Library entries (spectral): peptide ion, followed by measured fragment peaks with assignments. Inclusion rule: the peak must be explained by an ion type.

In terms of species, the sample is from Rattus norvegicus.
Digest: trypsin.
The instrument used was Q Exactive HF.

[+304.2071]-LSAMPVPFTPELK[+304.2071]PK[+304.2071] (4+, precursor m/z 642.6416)
1) 120.0807[3074] (imm. F)
2) 217.1335[1664] (internal PF-CO)
3) 227.1027[455] (internal PE)
4) 245.1285[1752] (internal PF)
5) 305.2145[1327] (tag ion)
6) 346.1761[1208] (internal PFT)
7) 418.2986[1010] (b1)
8) 451.3200[3325] (y1)
9) 505.3308[1000] (b2)
10) 548.3729[6157] (y2)
11) 576.3677[4941] (b3)
12) 679.4142[832] (a4)
13) 707.4083[10000] (b4)
14) 772.4888[1848] (internal PELK[+304.2071])
15) 804.4609[826] (b5)
16) 875.5338[691] (a6)
17) 903.5292[3196] (b6)
18) 980.6754[1129] (y3)
19) 1093.7555[1143] (y4)
20) 1319.8549[7583] (y6)
21) 1420.9023[1958] (y7)
22) 1567.9730[779] (y8)
23) 1665.0254[3235] (y9)
Confidence: very strong

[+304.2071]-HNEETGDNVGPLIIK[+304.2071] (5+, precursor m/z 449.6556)
1) 110.0712[795] (imm. H)
2) 155.0814[2209] (internal GP)
3) 183.1491[1471] (internal PL-CO)
4) 211.1440[531] (internal PL)
5) 221.6401[574] (b1(2+))
6) 268.1656[1238] (internal GPL)
7) 305.2143[803] (tag ion)
8) 381.2495[240] (internal GPLI)
9) 388.1462[376] (internal TGDN)
10) 414.2783[593] (a1)
11) 442.2728[2354] (b1)
12) 451.3197[10000] (y1)
13) 556.3163[2620] (b2)
14) 564.4037[4739] (y2)
15) 641.8027[335] (b9-H2O(2+))
16) 657.3638[1107] (a3)
17) 668.3321[267] (b3-NH3)
18) 677.4881[772] (y3)
19) 685.3588[3948] (b3)
20) 786.4062[916] (a4)
21) 797.3740[393] (b4-NH3)
22) 814.4011[4951] (b4)
23) 887.4545[236] (a5)
24) 897.4378[1649] (b5-H2O)
25) 915.4486[2145] (b5)
26) 954.4583[792] (b6-H2O)
27) 972.4702[1436] (b6)
28) 1069.4821[1237] (b7-H2O)
29) 1087.4973[7637] (b7)
30) 1173.5446[1686] (a8)
31) 1184.5179[1768] (b8-NH3)
32) 1201.5396[8359] (b8)
33) 1272.6146[358] (a9)
34) 1283.5854[696] (b9-NH3)
35) 1300.6082[1270] (b9)
36) 1340.6039[1984] (b10-NH3)
37) 1357.6302[1246] (b10)
Confidence: very strong

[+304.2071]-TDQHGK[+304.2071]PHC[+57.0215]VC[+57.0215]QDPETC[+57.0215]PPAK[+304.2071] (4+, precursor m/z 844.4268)
1) 227.1023[208] (internal PE)
2) 305.2142[217] (tag ion)
3) 328.1502[230] (internal PET)
4) 451.3195[1049] (y1)
5) 488.1801[215] (internal PETC[+57.0215])
6) 521.2887[952] (b2)
7) 522.3567[972] (y2)
8) 619.4094[5186] (y3)
9) 649.3469[321] (b3)
10) 716.4622[10000] (y4)
11) 786.4062[478] (b4)
12) 876.4919[746] (y5)
13) 977.5400[297] (y6)
14) 1203.6357[538] (y8)
15) 1247.7351[314] (a6)
16) 1275.7292[2246] (b6)
17) 1481.8444[261] (a8)
18) 1509.8402[816] (b8)
19) 1641.8762[440] (a9)
20) 1669.8722[677] (b9)
21) 1740.9452[430] (a10)
22) 1768.9396[866] (b10)
23) 1928.9705[529] (b11)
24) 2029.0361[281] (a12)
25) 2057.0283[977] (b12)
26) 2154.0371[497] (b13-H2O)
27) 2172.0552[9966] (b13)
28) 2269.1089[282] (b14)
29) 2370.1560[618] (a15)
30) 2380.1316[258] (b15-H2O)
31) 2398.1501[2051] (b15)
32) 2471.2019[213] (a16)
33) 2481.1895[1790] (b16-H2O)
34) 2499.2026[692] (b16)
35) 2631.2317[987] (a17)
36) 2641.2124[237] (b17-H2O)
37) 2659.2283[476] (b17)
Confidence: very strong

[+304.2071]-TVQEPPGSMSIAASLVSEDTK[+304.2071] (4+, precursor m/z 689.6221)
1) 173.1284[239] (internal SI-CO)
2) 189.0869[447] (internal SE-CO)
3) 201.1231[229] (internal SI)
4) 217.0818[583] (internal SE)
5) 252.1343[359] (internal PPG)
6) 258.1089[278] (internal QE)
7) 305.2143[441] (tag ion)
8) 332.1089[250] (internal SED)
9) 339.1672[391] (internal PPGS)
10) 406.2620[1298] (b1)
11) 451.3198[2517] (y1)
12) 487.3210[296] (b2-H2O)
13) 505.3304[2466] (b2)
14) 552.3676[2400] (y2)
15) 557.2383[432] (internal PPGSMS)
16) 605.3941[279] (a3)
17) 633.3892[3887] (b3)
18) 649.3824[646] (y3-H2O)
19) 667.3945[2615] (y3)
20) 734.4368[1331] (a4)
21) 762.4312[10000] (b4)
22) 778.4246[439] (y4-H2O)
23) 796.4366[1157] (y4)
24) 859.4843[646] (b5)
25) 865.4578[1011] (y5-H2O)
26) 883.4694[3511] (y5)
27) 964.5259[323] (y6-H2O)
28) 982.5377[1009] (y6)
29) 1082.5793[456] (b8-H2O)
30) 1100.5914[468] (b8)
31) 1182.6545[314] (y8)
32) 1300.6516[709] (b10-H2O)
33) 1318.6620[359] (b10)
34) 1413.7346[239] (b11-H2O)
35) 1994.0428[481] (y17)
Confidence: very strong